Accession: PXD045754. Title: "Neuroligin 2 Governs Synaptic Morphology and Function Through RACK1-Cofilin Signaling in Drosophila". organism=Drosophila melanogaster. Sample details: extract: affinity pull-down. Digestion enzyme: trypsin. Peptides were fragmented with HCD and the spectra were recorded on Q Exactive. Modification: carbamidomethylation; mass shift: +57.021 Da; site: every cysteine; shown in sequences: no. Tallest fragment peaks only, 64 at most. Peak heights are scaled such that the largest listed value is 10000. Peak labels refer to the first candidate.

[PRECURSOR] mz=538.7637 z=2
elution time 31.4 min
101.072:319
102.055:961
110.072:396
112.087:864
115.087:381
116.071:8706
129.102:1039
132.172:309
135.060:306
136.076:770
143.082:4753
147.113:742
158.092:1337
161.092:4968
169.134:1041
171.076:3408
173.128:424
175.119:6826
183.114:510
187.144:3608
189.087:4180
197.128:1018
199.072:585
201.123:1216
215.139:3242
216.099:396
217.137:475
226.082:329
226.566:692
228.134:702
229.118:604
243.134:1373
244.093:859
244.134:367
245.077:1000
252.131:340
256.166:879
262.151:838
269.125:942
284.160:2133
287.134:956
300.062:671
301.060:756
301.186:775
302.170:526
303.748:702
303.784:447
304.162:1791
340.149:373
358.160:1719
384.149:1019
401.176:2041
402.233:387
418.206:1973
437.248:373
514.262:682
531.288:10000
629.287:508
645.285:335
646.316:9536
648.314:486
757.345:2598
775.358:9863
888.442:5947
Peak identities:
y1: 175.119
y2: 304.162
y3: 418.206
y4: 531.288
y5: 646.316
y6: 775.358
y7: 888.442
b2: 189.087
b3: 302.170
y1-NH3: 158.092
y2-NH3: 287.134
y3-NH3: 401.176
y4-NH3: 514.262
y5-NH3: 629.287
y6-H2O: 757.345
b2-H2O: 171.076
b3-H2O: 284.160
a2: 161.092
TL-CO internal: 187.144
TL-H2O internal: 197.128
DL-CO internal: 201.123
TL internal: 215.139
NE-CO internal: 216.099
NE-H2O internal: 226.082
LN internal: 228.134
DL internal: 229.118
LE internal: 243.134
NE internal: 244.093
ED internal: 245.077
LED-H2O internal: 340.149
LED internal: 358.160
Imm-E: 102.055
Imm-R-NH3: 112.087
Matches: {"STLEDLNER": 0.99}
PTMs: none
Formula: C43H73N13O19
Protein: Calcium-transporting ATPase (PMCA, Q59DP9)
Observed mass: 1075.513 Da